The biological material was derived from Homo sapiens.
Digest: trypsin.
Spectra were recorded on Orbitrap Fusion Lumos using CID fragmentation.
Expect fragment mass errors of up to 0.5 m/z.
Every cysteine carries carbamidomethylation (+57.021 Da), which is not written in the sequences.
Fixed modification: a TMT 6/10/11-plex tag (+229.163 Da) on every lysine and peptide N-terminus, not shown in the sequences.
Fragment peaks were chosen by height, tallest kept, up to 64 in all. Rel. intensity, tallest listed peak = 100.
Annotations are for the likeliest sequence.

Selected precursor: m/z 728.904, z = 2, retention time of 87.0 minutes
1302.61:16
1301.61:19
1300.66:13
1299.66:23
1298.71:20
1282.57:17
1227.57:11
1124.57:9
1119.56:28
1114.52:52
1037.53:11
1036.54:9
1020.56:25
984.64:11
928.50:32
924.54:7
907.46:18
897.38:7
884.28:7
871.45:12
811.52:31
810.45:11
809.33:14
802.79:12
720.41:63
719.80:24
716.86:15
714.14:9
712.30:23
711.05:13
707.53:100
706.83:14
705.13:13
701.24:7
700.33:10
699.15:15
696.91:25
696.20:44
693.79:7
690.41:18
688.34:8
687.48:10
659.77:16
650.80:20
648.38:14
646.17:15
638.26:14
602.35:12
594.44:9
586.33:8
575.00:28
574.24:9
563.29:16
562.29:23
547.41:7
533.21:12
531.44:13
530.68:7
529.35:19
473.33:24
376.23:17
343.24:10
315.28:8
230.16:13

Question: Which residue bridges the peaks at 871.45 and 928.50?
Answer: Taking the difference yields 57.05, in agreement with glycine (G), residue mass 57.02.

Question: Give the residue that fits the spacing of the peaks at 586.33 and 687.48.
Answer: The spacing of 101.15 matches threonine (T), whose residue mass is 101.05.

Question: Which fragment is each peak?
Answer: 871.45 -> y7 | 928.50 -> y8 | 1114.52 -> y10 | 343.24 -> b1 | 529.35 -> b3 | 586.33 -> b4 | 687.48 -> b5 | 907.46 -> b7 | 1020.56 -> b8 | 1119.56 -> b9 | 1282.57 -> b10 | 315.28 -> a1 | 719.80 -> prec-18^2+

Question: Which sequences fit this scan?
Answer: IGEGTYGIVYR, probability 99%

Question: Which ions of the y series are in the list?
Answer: y7, y8 and y10.

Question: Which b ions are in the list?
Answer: b1, b3, b4, b5, b7, b8, b9 and b10.